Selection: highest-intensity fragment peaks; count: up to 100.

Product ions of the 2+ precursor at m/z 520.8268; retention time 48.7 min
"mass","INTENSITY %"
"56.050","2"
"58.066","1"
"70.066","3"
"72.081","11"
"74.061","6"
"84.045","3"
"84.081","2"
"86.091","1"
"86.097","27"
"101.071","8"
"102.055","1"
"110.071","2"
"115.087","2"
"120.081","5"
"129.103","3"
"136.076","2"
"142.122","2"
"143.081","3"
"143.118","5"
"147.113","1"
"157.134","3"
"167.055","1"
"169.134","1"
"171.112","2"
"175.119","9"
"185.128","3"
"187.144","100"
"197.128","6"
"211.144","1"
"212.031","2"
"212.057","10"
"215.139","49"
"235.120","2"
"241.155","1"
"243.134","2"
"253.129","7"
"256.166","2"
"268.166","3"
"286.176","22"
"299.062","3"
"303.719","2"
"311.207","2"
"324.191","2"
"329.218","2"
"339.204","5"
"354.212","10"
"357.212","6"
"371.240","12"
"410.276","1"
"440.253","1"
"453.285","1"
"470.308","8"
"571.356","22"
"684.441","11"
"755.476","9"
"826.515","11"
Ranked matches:
1. TLAALTVPVR (high, 99%)
PTMs: none
Mass error: +0.1 ppm
Share of listed intensity explained: 76%
Bonds covered: 6 of 9
Protein match: Methyl-accepting chemotaxis protein (FTRO_0060570, A0A3F3H0D2)
Species: Fructobacillus tropaeoli
Measured neutral mass: 1039.639 Da
Residues whose order the peaks leave open: T1-L2, L5-T6, P8-V9
Fragment ions: a(2) = 187.144, b(2) = 215.139, Imm-L/I = 86.097, b(3) = 286.176, y(3) = 371.240, Imm-V = 72.081, y(8) = 826.515, y(6) = 684.441, y(3)-NH3 = 354.212, y(1) = 175.119, y(7) = 755.476, y(4) = 470.308, b(4) = 357.212, a(1) = 74.061, b(2)-H2O = 197.128, b(4)-H2O = 339.204, LA internal = 185.128, Imm-P = 70.066, b(3)-H2O = 268.166, LA-CO internal = 157.134, AA internal = 143.081, LAA internal = 256.166, AA-CO internal = 115.087, a(4) = 329.218, y(4)-NH3 = 453.285

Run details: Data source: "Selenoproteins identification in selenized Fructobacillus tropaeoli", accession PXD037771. The sample material stems from Fructobacillus tropaeoli. Conditions of this sample: strain: CRL 2034; material: cell-free extract; medium: MRSf; time: 24 h growth; extract: size-exclusion chromatography selenium peak fraction, trypsin digest. Enzyme used for proteolysis: trypsin. Instrument = Q Exactive HF; fragmentation = HCD.